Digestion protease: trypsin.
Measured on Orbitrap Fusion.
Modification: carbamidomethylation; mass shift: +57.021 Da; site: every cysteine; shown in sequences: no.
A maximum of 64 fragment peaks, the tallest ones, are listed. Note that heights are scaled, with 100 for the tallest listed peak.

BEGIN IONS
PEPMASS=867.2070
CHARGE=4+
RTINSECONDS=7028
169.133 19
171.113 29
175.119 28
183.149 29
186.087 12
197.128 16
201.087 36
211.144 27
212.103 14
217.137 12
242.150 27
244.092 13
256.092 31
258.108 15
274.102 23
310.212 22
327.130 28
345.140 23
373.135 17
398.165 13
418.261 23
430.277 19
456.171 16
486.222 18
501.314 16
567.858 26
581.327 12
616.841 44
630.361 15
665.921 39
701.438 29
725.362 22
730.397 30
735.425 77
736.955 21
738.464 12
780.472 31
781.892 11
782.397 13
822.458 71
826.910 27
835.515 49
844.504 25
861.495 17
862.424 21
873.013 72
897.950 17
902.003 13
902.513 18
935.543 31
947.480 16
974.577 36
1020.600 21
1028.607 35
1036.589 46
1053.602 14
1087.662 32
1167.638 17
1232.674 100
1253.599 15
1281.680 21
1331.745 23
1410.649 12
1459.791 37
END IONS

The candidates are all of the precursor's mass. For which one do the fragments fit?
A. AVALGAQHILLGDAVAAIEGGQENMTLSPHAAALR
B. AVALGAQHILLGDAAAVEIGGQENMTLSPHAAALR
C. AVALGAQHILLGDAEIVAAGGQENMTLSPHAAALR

Result: C, AVALGAQHILLGDAEIVAAGGQENMTLSPHAAALR.

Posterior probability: 0.90
Fragment annotation:
| m/z | ion |
|---|---|
| 171.113 | b2 |
| 175.119 | y1 |
| 186.087 | int. AGG |
| 242.150 | b3 |
| 244.092 | int. GDA |
| 373.135 | int. GDAE |
| 430.277 | y4 |
| 501.314 | y5 |
| 630.361 | b13(2+) |
| 730.397 | b15(2+) |
| 735.425 | y7 |
| 822.458 | y8 |
| 826.910 | y16(2+) |
| 861.495 | b9 |
| 862.424 | y17(2+) |
| 897.950 | y18(2+) |
| 935.543 | y9 |
| 947.480 | y19(2+) |
| 974.577 | b10 |
| 1036.589 | y10 |
| 1087.662 | b11 |
| 1167.638 | y11 |
| 1281.680 | y12 |
| 1459.791 | b15 |